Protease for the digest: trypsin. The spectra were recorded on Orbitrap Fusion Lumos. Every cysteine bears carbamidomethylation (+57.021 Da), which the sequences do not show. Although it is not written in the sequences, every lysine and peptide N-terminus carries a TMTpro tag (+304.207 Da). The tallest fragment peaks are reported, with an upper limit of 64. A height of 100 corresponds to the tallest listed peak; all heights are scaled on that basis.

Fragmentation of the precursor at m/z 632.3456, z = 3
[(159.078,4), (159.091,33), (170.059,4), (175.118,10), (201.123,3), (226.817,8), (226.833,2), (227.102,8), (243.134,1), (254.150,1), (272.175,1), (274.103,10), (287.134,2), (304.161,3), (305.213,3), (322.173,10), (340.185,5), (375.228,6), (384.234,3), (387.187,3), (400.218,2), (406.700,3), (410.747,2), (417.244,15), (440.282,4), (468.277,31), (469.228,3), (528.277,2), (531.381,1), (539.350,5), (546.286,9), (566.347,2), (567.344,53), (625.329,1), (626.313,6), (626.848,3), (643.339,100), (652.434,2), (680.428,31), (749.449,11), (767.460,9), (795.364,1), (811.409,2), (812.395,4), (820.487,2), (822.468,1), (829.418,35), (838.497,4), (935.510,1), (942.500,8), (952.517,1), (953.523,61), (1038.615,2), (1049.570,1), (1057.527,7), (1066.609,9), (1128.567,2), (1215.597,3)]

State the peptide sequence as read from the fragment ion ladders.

At charge 3+, a precursor m/z of 632.3456 gives a neutral mass of 1894.015 Da.

From the C-terminus, the y series, with water plus one proton (19.018) as its origin:
y1 175.118: +156.100 = R
y2 304.161: +129.043 = E
y3 417.244: +113.083 = L/I
y4 546.286: +129.042 = E
y5 643.339: +97.053 = P
y6 829.418: +186.079 = W
y7 942.500: +113.082 = L/I
y8 1057.527: +115.027 = D
y9 1128.567: +71.040 = A
y10 1215.597: +87.030 = S
From: last y ion; to: whole peptide (MH+); difference: 679.43 = a gap of unknown composition

b series (read from the N-terminus; start 1.007, a proton):
b1 468.277: +467.270 = Y with the terminal +304.21
b2 567.344: +99.067 = V
b3 680.428: +113.084 = L/I
b4 767.460: +87.032 = S
b5 838.497: +71.037 = A
b6 953.523: +115.026 = D
b7 1066.609: +113.086 = L/I

Record: peptide YVLSADIWPELER, matched; mass 1894.016 Da, calculated. The ladders do not distinguish L from I.

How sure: 99%
Assignments:
643.34 → y5
953.52 → b6
567.34 → b2
829.42 → y6
159.09 → imm(W)
468.28 → b1
680.43 → b3
417.24 → y3
749.45 → b4-18
274.10 → SAD internal
322.17 → y5^2
175.12 → y1
546.29 → y4
767.46 → b4
1066.61 → b7
227.10 → PE internal
942.50 → y7
1057.53 → y8
626.31 → y5-17
340.19 → PEL internal
539.35 → a2
440.28 → a1
159.08 → SA internal
838.50 → b5
812.40 → y6-17
201.12 → LS internal
406.70 → y6-17^2
387.19 → LSAD internal
469.23 → PELE internal
304.16 → y2
1215.60 → y10
305.21 → intact tag
811.41 → y6-18
652.43 → a3
1128.57 → y9
400.22 → y3-17
287.13 → y2-17
820.49 → b5-18
1038.62 → a7
528.28 → y4-18
625.33 → y5-18
243.13 → EL internal
935.51 → b6-18